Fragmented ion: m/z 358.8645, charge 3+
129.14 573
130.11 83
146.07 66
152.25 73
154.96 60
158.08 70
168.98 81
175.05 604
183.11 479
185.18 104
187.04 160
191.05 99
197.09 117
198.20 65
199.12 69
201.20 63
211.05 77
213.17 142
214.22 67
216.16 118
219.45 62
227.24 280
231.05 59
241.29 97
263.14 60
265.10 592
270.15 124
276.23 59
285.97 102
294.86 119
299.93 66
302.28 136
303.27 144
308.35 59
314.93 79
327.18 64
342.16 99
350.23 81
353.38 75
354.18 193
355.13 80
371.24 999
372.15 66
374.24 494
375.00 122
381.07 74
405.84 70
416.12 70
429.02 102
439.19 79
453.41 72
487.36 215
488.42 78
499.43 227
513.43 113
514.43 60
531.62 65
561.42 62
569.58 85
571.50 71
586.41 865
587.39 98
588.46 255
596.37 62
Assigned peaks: 175.05 (y1 +R), 303.27 (y2 +K), 374.24 (y3 +A), 588.46 (y5 +TL), 201.20 (a2), 294.86 (y5^2 or b5^2), 487.36 (y4 or b4)
Possible sequences:
#1 EVEETLAKR (0.95)
PTMs: none; Error: -0.0 ppm; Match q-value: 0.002; Precursor neutral mass: 1073.572 Da; Residues whose order the peaks leave open: E1-E4, T5-L6

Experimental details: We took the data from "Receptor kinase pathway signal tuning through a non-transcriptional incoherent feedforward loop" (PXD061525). Species of origin: Arabidopsis thaliana. Proteolysis: trypsin. Instrument for these spectra: Orbitrap Fusion. Low-resolution MS/MS; allow 0.5 m/z on fragment masses.